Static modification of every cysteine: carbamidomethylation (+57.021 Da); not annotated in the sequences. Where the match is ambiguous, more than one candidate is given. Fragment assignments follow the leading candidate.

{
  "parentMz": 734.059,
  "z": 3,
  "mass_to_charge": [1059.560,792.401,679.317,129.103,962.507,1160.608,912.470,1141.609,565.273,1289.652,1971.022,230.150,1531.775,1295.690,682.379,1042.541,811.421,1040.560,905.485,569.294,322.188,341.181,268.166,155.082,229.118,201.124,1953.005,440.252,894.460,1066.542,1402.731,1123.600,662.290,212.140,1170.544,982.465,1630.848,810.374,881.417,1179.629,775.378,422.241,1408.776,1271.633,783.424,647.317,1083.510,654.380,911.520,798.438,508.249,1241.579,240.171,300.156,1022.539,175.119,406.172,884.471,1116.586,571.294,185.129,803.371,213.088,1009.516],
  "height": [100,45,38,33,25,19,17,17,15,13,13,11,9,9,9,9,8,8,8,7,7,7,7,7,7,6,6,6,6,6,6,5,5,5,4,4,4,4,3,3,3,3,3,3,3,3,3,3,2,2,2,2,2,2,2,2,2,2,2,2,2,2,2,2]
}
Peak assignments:
* 175.119 = y1 +R
* 322.188 = y2 +F
* 508.249 = y4 +GE
* 565.273 = y5 +G
* 679.317 = y6 +N
* 792.401 = y7 +L
* 905.485 = y8 +I
* 962.507 = y9 +G
* 1059.560 = y10 +P
* 1160.608 = y11 +T
* 1289.652 = y12 +E
* 1402.731 = y13 +I
* 1531.775 = y14 +E
* 1630.848 = y15 +V
* 1971.022 = y18 +PDK
* 230.150 = b2 +TK
* 798.438 = b7
* 911.520 = b8 +I
* 1040.560 = b9 +E
* 1141.609 = b10 +T
* 1295.690 = b12 +PG
* 1408.776 = b13 +I
* 662.290 = y6-NH3
* 775.378 = y7-NH3
* 1042.541 = y10-NH3
* 1271.633 = y12-H2O
* 1953.005 = y18-H2O
* 212.140 = b2-H2O
* 1123.600 = b10-H2O
* 155.082 = internal PG
* 201.124 = internal VE-CO
* 213.088 = internal PD
* 229.118 = internal VE
* 268.166 = internal PGI
* 341.181 = internal KPD
* 440.252 = internal PDKV
* 569.294 = internal PDKVE
* 682.379 = internal PDKVEI
Sequence: TKPDKVEIETPGILNGGEFR - secure, 98%
Mods: none | Calculated mass: 2199.1535 Da | Bond coverage: 15 of 19 | From protein: Uncharacterized protein LOC113496986 isoform X1 (LOC113496986, A0A7E5VV43) | Protein positions: 69-88 | Precursor neutral mass: 2199.155 Da | Order taken from the database: T1-K2, P3-K5, G17-E18

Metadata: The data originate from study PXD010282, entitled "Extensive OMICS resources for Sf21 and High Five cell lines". The study's record names Spodoptera frugiperda and Trichoplusia ni. Experimental condition: strain: High Five; material: cells; extract: tryptic peptides, high pH reversed-phase prefractionated; method: MaxQuant Andromeda peak list, HCD FTMS. The proteins underwent trypsin digestion. These are deconvoluted peaks, so an ion of higher charge, the precursor included, can appear at its 1+ m/z.